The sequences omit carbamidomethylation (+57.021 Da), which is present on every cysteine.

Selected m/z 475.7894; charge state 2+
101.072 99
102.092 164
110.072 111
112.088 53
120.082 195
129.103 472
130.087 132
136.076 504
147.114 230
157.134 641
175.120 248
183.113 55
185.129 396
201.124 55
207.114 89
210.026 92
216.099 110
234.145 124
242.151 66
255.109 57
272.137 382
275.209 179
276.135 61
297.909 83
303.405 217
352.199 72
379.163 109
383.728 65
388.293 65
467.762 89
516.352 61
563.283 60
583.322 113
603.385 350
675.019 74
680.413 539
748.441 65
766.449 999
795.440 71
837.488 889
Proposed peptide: IAYSQIKK, 99%
Modified residues: none
Calculated monoisotopic mass: 949.5597 Da
Error: +4.8 ppm
Bonds covered: 7 of 7
Source protein: EG:100G10.7 protein (Spg7, O76867)
Location: 691-698
Fragment matches:
* 101.072 = imm(Q)
* 129.103 = y1-H2O
* 130.087 = y1-NH3
* 136.076 = imm(Y)
* 147.114 = y1
* 157.134 = a2
* 185.129 = b2
* 216.099 = SQ internal
* 242.151 = QI internal
* 275.209 = y2
* 379.163 = YSQ internal
* 383.728 = y6^2
* 388.293 = y3
* 516.352 = y4
* 563.283 = b5
* 603.385 = y5
* 748.441 = y6-H2O
* 766.449 = y6
* 837.488 = y7

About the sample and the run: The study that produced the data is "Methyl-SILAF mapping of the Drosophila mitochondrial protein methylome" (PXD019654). organism=Drosophila melanogaster. Protease: trypsin. Fragmented using HCD.